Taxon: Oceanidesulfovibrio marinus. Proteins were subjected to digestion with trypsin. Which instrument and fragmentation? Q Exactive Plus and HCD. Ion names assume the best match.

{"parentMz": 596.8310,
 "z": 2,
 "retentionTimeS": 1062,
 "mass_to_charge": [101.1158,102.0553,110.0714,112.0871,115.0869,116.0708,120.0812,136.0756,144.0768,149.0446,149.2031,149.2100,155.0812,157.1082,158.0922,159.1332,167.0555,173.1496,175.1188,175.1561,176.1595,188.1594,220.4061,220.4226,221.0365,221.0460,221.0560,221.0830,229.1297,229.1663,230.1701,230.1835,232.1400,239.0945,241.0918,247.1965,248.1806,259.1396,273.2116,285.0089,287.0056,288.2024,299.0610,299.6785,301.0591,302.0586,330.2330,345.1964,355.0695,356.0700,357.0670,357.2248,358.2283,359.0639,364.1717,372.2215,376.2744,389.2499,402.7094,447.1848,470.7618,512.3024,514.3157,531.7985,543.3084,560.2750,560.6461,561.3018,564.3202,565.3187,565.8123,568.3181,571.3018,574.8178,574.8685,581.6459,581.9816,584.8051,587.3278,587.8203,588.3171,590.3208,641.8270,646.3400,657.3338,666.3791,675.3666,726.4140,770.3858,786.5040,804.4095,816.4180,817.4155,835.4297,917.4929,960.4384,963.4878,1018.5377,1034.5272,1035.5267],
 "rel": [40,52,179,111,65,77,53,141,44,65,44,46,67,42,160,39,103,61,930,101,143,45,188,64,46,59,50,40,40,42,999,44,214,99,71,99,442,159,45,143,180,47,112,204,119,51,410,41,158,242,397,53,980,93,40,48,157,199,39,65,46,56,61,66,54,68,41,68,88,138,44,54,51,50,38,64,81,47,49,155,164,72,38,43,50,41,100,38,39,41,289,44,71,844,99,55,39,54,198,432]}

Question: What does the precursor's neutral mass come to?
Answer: 1191.647 Da, from (m/z − 1.00728) × 2.

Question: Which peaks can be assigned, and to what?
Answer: 175.12 y1 | 389.25 y3 | 835.43 y7 | 358.23 b1 | 512.30 b3 | 675.37 b4 | 804.41 b5 | 917.49 b6 | 1018.54 b7 | 157.11 y1-H2O | 158.09 y1-NH3 | 259.14 y2-NH3 | 372.22 y3-NH3 | 817.42 y7-H2O | 330.23 a1 | 587.82 p-H2O(2+) | 588.32 p-NH3(2+) | 447.18 internal PGYE | 560.28 internal PGYEI | 102.06 immonium E | 112.09 immonium R-NH3 | 136.08 immonium Y | 230.17 whole tag

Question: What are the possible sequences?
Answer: (tmt)-QPGYEITR
Chance of being right: 0.95

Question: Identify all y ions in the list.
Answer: y1, y3 and y7.

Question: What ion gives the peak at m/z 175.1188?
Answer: The peak at m/z 175.1188 belongs to y1, i.e. the last residue (R), charge 1+.

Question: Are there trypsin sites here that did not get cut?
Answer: No.